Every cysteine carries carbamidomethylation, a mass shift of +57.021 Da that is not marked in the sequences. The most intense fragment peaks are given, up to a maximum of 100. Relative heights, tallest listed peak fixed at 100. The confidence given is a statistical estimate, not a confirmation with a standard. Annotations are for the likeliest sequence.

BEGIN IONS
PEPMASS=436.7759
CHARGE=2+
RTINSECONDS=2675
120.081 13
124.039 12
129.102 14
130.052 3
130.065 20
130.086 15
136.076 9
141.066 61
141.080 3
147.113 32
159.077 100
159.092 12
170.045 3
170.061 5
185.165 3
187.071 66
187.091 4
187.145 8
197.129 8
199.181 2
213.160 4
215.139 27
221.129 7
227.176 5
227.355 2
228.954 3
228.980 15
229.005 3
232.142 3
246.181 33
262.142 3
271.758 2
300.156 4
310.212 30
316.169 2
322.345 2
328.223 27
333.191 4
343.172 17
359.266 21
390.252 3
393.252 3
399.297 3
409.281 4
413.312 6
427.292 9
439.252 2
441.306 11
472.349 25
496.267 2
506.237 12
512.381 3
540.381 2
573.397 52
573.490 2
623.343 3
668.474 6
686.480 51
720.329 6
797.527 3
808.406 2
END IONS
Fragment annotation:
y1 +K: 147.113
y2 +V: 246.181
y3 +L: 359.266
y4 +L: 472.349
y5 +T: 573.397
y6 +L: 686.480
b2 +GE: 187.071
b3 +L: 300.156
y1-H2O: 129.102
y1-NH3: 130.086
y6-H2O: 668.474
a2: 159.077
int. LV-CO: 185.165
int. LT-CO: 187.145
int. LT-H2O: 197.129
int. LL-CO: 199.181
int. LV: 213.160
int. LT: 215.139
int. LL: 227.176
int. LTL-H2O: 310.212
int. LTL: 328.223
int. TLLV: 427.292
int. LTLL: 441.306
Best match: GELTLLVK - 99%
Chemical formula: C40H73N9O12; Explained intensity: 68%

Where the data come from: The sample: organism: Metallosphaera javensis and Candidatus Micrarchaeota ARM-1; material: whole cells; treatment: co-culture with symbiont ARM-1. Proteins were cut into peptides with trypsin. Spectra were acquired by HCD fragmentation; the instrument was Orbitrap Exploris 480.